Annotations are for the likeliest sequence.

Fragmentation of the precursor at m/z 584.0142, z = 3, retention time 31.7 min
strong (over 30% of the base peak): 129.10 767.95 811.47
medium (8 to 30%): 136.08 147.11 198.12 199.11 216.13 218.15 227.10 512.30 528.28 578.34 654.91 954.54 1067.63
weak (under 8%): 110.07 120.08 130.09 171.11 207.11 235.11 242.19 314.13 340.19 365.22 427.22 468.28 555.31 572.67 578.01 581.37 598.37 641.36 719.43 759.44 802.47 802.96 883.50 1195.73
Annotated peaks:
y1+: 147.11
y2+: 218.15
y3+: 365.22
y4+: 528.28
y5+: 641.36
y7+: 883.50
y8+: 954.54
y9+: 1067.63
y10+: 1195.73
y10++: 598.37
y11++: 654.91
y12++: 719.43
y13++: 767.95
y13+++: 512.30
y14++: 811.47
b2+: 216.13
b5+: 555.31
b14++: 802.47
y1-H2O+: 129.10
y1-NH3+: 130.09
y13-NH3++: 759.44
y14-NH3++: 802.96
b2-H2O+: 198.12
b2-NH3+: 199.11
precursor-H2O+++: 578.01
precursor-NH3+++: 578.34
internal PE: 227.10
internal LK: 242.19
internal SPE: 314.13
internal PEL: 340.19
internal PELK: 468.28
internal PELKI: 581.37
immonium F: 120.08
immonium Y: 136.08
Candidate sequences:
1. KSPELKIANKIYFAK	confident
PTMs: none; Formula: C83H136N20O21; Calculated monoisotopic mass: 1749.0189 Da; Precursor mass error: +1.1 ppm; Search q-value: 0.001; Measured neutral mass: 1749.021 Da; Residues whose order the peaks leave open: N9-K10

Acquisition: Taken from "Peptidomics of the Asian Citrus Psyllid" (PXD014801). Derived from Diaphorina citri. Prep note: protease digestion skipped. Instrument of acquisition: Orbitrap Fusion Lumos.